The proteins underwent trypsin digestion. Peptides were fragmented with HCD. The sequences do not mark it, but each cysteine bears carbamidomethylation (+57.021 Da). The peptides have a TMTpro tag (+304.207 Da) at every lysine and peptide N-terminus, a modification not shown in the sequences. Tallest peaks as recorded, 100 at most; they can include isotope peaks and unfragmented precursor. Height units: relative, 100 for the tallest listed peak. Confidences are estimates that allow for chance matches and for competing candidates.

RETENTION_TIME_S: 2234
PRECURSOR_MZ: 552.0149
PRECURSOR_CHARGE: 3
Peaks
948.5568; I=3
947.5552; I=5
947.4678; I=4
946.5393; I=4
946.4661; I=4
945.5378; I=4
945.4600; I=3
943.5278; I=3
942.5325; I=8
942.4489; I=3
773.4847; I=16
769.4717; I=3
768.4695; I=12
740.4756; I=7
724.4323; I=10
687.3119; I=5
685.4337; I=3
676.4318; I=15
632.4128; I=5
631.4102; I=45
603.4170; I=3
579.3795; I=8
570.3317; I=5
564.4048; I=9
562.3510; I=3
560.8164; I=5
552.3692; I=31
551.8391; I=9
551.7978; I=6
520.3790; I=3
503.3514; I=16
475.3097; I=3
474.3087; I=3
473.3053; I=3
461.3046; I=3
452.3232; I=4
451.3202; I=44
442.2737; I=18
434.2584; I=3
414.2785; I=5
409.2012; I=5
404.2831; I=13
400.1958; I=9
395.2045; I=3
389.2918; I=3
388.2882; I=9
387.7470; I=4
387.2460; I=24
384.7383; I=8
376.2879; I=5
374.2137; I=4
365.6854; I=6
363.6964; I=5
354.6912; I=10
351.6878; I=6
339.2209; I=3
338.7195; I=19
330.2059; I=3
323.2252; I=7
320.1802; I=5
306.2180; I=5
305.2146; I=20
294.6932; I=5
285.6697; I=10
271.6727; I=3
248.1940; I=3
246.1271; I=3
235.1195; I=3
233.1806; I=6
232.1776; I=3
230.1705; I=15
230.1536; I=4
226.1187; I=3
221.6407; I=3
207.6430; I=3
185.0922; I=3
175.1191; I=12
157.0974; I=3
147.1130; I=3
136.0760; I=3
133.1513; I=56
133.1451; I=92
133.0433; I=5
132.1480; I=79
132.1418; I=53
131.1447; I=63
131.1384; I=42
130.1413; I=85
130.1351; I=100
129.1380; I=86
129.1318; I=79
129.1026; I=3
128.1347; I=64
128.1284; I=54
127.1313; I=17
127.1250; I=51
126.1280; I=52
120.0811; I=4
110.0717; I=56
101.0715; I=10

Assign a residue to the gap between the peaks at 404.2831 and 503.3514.
Spacing 99.0683 -> valine (V), residue mass 99.0684.

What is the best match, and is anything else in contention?
1. VVQHIPPQK | high, 99%

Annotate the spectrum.
Q immonium: 101.0715
H immonium: 110.0717
reporter: 126.1280
reporter: 127.1250
reporter: 127.1313
reporter: 128.1284
reporter: 128.1347
reporter: 129.1318
reporter: 129.1380
reporter: 130.1351
reporter: 130.1413
reporter: 131.1384
reporter: 131.1447
reporter: 132.1418
reporter: 132.1480
reporter: 133.1451
reporter: 133.1513
int(PQ): 226.1187
whole tag: 305.2146
whole tag 13C: 306.2180
y3-NH3++: 330.2059
y3++: 338.7195
y3++ 13C: 339.2209
a1: 376.2879
b4++: 384.7383
y4++: 387.2460
y4++ 13C: 387.7470
b1: 404.2831
y1: 451.3202
y1 13C: 452.3232
b2: 503.3514
y2-NH3: 562.3510
y2: 579.3795
a3: 603.4170
b3: 631.4102
b3 13C: 632.4128
y3: 676.4318
a4: 740.4756
b4: 768.4695
b4 13C: 769.4717
y4: 773.4847

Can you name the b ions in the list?
b1, b2, b3 and b4.

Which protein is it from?
Endoplasmic reticulum transmembrane helix translocase (ATP13A1, Q9HD20, Homo sapiens), residues 390 to 398.

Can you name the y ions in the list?
y1, y2, y3 and y4.